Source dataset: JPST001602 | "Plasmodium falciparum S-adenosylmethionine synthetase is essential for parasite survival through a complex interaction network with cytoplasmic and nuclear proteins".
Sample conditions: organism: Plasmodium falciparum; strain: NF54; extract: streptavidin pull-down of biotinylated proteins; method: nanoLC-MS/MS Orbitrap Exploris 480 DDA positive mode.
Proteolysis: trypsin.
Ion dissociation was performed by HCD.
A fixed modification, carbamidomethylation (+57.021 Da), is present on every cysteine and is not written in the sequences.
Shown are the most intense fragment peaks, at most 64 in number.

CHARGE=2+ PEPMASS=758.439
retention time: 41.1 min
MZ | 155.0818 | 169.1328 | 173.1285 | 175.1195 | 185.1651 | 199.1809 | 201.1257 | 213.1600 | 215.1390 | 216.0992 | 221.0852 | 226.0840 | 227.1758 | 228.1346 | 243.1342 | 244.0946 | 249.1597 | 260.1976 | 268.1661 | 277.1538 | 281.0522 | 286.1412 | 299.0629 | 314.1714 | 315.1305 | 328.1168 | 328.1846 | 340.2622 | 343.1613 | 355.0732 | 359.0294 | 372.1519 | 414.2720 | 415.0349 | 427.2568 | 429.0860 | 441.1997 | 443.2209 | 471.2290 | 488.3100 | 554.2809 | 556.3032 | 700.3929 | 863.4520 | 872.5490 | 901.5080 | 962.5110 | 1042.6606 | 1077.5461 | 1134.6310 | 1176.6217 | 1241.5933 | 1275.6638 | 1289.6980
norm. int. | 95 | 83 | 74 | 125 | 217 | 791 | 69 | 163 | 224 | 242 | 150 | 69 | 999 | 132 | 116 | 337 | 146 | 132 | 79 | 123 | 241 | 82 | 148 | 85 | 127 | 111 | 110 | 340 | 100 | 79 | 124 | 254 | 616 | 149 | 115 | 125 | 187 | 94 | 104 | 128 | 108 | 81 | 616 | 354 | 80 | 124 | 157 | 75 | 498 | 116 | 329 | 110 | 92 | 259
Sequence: LILVDVYPDDLIK - firm, 99%
Modifications: none | Explained intensity: 53% | Cleavages seen: 8 of 12 | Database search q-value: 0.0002 | Precursor neutral mass: 1514.863 Da | Residues the ladder does not order: P8-D9, D10-L11, I12-K13
Interpreted peaks: 227.18 [b2] | 199.18 [a2] | 700.39 [y6] | 1077.55 [y9] | 863.45 [y7] | 340.26 [b3] | 1176.62 [y10] | 1289.70 [y11] | 185.17 [internal-LV-28] | 441.20 [internal-PDDL] | 213.16 [internal-LV] | 962.51 [y8] | 260.20 [y2] | 488.31 [y4] | 427.26 [internal-LVDV] | 328.12 [internal-PDD] | 328.18 [internal-LVD] | 554.28 [internal-PDDLI] | 314.17 [internal-VDV]